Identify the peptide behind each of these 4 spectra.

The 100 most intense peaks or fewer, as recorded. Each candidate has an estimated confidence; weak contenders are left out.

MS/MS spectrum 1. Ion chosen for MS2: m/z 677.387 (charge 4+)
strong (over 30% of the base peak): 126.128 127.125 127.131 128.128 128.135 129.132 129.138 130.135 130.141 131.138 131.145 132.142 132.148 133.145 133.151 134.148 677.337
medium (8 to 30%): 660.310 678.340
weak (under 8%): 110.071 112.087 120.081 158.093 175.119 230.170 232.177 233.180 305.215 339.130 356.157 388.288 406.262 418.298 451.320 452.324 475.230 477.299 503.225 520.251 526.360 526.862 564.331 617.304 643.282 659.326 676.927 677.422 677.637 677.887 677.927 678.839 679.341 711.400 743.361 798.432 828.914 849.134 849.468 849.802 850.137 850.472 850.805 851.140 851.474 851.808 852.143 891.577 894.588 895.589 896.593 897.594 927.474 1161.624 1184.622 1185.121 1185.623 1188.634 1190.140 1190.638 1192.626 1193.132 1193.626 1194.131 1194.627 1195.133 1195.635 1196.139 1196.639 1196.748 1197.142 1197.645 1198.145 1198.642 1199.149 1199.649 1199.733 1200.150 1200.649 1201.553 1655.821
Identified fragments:
451.320 y(1)
526.360 y(4)^2+
406.262 b(1)
477.299 b(2)
564.331 b(3)
711.400 b(4)
798.432 b(5)
927.474 b(6)
743.361 b(11)^2+
1655.821 b(13)
112.087 Imm-R-17
120.081 Imm-F
305.215 intact tag
126.128 reporter
127.125 reporter
127.131 reporter
128.128 reporter
128.135 reporter
129.132 reporter
129.138 reporter
130.135 reporter
130.141 reporter
131.138 reporter
131.145 reporter
132.142 reporter
132.148 reporter
133.145 reporter
133.151 reporter
134.148 reporter
452.324 y(1) isotope
526.862 y(4)^2+ isotope
Assignment: [+304.2071]-TASFSESRADEVAPAK[+304.2071]K[+304.2071] (0.99)

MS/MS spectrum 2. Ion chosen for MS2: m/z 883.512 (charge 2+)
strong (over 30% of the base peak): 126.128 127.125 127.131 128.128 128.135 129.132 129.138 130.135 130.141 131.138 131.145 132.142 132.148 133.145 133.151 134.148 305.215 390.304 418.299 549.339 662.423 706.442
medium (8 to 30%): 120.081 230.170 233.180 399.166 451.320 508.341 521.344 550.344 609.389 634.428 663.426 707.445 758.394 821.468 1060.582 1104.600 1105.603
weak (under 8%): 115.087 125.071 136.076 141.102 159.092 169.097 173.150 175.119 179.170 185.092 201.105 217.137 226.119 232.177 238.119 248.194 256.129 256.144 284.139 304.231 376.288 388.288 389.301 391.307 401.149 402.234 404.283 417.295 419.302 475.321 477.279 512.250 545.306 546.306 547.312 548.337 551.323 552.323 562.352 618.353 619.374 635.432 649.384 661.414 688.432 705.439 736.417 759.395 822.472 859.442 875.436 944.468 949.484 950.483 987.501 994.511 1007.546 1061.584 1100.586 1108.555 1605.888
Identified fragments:
451.320 y(1)
508.341 y(2)
609.389 y(3)
706.442 y(4)
821.468 y(5)
1007.546 y(6)
1104.600 y(7)
418.299 b(1)
549.339 b(2)
662.423 b(3)
1060.582 b(6)
688.432 y(4)-18
402.234 y(5)-18^2+
390.304 a(1)
521.344 a(2)
634.428 a(3)
238.119 internal PTG-18
256.129 internal PTG
256.144 internal PW-28
284.139 internal PW
399.166 internal PWD
512.250 internal LPWD
159.092 Imm-W
305.215 intact tag
126.128 reporter
127.125 reporter
127.131 reporter
128.128 reporter
128.135 reporter
129.132 reporter
129.138 reporter
130.135 reporter
130.141 reporter
131.138 reporter
131.145 reporter
132.142 reporter
132.148 reporter
133.145 reporter
133.151 reporter
134.148 reporter
391.307 a(1) isotope
419.302 b(1) isotope
550.344 b(2) isotope
635.432 a(3) isotope
663.426 b(3) isotope
707.445 y(4) isotope
822.472 y(5) isotope
1061.584 b(6) isotope
1105.603 y(7) isotope
Assignment: [+304.2071]-IMLPWDPTGK[+304.2071] (0.99)

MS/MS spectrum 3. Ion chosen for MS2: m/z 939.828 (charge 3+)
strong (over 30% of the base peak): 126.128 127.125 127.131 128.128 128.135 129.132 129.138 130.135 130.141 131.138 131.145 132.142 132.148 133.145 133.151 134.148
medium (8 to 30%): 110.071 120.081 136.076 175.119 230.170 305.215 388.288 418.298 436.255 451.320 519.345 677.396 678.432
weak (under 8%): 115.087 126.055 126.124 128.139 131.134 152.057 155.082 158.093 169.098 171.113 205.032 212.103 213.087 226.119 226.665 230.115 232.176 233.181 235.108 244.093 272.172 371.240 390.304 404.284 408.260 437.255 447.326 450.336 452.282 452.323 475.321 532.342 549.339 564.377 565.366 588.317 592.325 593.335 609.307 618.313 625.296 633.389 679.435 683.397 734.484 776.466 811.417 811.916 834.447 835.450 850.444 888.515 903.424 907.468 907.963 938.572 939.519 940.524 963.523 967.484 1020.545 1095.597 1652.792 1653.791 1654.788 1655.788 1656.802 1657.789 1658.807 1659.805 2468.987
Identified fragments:
175.119 y(1)
272.172 y(2)
371.240 y(3)
678.432 y(6)
1095.597 y(10)
418.298 b(1)
519.345 b(2)
888.515 b(6)
158.093 y(1)-17
390.304 a(1)
120.081 Imm-F
305.215 intact tag
126.124 reporter
126.128 reporter
127.125 reporter
127.131 reporter
128.128 reporter
128.135 reporter
128.139 reporter
129.132 reporter
129.138 reporter
130.135 reporter
130.141 reporter
131.134 reporter
131.138 reporter
131.145 reporter
132.142 reporter
132.148 reporter
133.145 reporter
133.151 reporter
134.148 reporter
679.435 y(6) isotope
Assignment: [+304.2071]-ITPQSGLNQFGQM[+15.9949]SMAQPPIVPR (0.85); or something else (0.15)

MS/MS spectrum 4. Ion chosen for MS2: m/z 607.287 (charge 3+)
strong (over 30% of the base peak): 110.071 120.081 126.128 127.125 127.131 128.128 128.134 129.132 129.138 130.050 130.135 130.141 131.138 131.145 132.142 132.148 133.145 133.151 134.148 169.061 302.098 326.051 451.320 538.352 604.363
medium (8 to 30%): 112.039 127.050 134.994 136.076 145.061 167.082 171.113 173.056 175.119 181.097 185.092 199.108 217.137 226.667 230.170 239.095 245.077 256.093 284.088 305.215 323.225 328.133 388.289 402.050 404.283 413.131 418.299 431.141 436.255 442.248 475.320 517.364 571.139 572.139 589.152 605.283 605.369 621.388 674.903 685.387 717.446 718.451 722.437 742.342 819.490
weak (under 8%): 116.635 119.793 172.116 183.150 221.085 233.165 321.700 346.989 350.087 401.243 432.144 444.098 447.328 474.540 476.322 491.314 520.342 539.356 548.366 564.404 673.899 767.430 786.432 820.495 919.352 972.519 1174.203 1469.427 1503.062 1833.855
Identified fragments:
451.320 y(1)
538.352 y(2)
685.387 y(3)
786.432 y(4)
442.248 y(5)^2+
302.098 b(3)
431.141 b(4)
520.342 y(2)-18
621.388 y(3)-64
722.437 y(4)-64
819.490 y(5)-64
169.061 b(2)-18
284.088 b(3)-18
413.131 b(4)-18
919.352 b(8)-18
120.081 Imm-F
305.215 intact tag
126.128 reporter
127.125 reporter
127.131 reporter
128.128 reporter
128.134 reporter
129.132 reporter
129.138 reporter
130.135 reporter
130.141 reporter
131.138 reporter
131.145 reporter
132.142 reporter
132.148 reporter
133.145 reporter
133.151 reporter
134.148 reporter
432.144 b(4) isotope
539.356 y(2) isotope
820.495 y(5)-64 isotope
Assignment: [+42.0106]-SGDEMIFDPTM[+15.9949]SK[+304.2071] (0.99)

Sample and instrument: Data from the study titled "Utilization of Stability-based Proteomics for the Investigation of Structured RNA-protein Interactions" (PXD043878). Material from Homo sapiens was analysed. Recorded for this sample: strain: LNCaP; material: nuclear lysate. For digestion, trypsin was used. The peptide ions were fragmented by HCD; the mass spectrometer was Orbitrap Exploris 480.